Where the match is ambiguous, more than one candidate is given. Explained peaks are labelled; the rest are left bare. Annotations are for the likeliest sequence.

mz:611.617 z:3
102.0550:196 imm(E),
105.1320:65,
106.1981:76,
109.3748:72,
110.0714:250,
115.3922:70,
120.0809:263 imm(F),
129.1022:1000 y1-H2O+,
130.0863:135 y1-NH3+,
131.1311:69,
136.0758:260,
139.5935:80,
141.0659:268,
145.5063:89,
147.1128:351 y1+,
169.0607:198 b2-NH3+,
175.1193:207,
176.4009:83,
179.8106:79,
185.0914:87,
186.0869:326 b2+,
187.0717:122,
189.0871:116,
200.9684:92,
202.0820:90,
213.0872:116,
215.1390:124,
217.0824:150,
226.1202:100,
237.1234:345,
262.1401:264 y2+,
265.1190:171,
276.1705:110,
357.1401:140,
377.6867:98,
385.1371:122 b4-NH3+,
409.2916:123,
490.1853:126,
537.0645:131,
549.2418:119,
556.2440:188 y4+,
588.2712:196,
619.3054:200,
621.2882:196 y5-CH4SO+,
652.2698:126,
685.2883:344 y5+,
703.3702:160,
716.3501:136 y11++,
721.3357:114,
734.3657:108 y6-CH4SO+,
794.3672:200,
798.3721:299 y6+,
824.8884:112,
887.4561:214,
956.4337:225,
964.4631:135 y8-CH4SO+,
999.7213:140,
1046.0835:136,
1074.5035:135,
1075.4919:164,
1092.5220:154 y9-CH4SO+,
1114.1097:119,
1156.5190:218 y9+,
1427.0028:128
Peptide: ANSEFKQETLEM[+15.9949]FDK - high, 99%
Modifications: oxidation on M12 | Monoisotopic mass: 1831.8298 Da | Cleavages seen: 8 of 14 | Residues whose order the peaks leave open: A1-N2, S3-E4, F5-K6, Q7-T9, M12-F13

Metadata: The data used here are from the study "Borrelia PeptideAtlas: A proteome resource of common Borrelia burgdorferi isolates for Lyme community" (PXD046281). Source organism: Borreliella burgdorferi. Cultured spirochetes; membrane proteins enriched by surface biotinylation, total proteome fractionated by high pH reversed-phase chromatography; tryptic digests analysed by LC-MS/MS (Q Exactive and other instruments). Experimental condition: run type: fraction series; strain: B31-5A4; extract: total proteome, high pH reversed-phase fractionation; fraction: fraction 8.